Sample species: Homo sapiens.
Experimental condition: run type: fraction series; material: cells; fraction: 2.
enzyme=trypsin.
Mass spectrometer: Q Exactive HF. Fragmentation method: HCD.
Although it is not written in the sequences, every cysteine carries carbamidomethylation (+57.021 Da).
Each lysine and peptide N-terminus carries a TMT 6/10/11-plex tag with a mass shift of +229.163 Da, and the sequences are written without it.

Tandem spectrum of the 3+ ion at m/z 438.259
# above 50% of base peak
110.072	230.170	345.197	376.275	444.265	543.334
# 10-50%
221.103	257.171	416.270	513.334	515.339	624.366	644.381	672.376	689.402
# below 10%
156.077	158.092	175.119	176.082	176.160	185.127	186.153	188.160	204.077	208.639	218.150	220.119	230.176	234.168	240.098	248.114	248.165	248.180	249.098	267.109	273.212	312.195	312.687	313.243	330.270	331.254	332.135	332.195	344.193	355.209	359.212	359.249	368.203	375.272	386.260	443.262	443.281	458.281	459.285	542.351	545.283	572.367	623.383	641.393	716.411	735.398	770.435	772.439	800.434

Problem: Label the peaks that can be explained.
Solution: 376.275 (y1 +K), 513.334 (y2 +H), 257.171 (y2²⁺), 641.393 (y3 +Q), 770.435 (y4 +E), 345.197 (b1 +D), 444.265 (b2 +V), 543.334 (b3 +V), 672.376 (b4 +E), 800.434 (b5 +Q), 359.249 (y1-NH3), 623.383 (y3-H2O), 624.366 (y3-NH3), 312.687 (y3-NH3²⁺), 416.270 (a2), 515.339 (a3), 644.381 (a4), 772.439 (a5), 110.072 (imm H), 230.170 (tag ion)

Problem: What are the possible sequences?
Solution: DVVEQHK [firm]

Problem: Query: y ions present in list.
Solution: y1, y2, y3 and y4.

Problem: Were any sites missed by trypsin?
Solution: None present.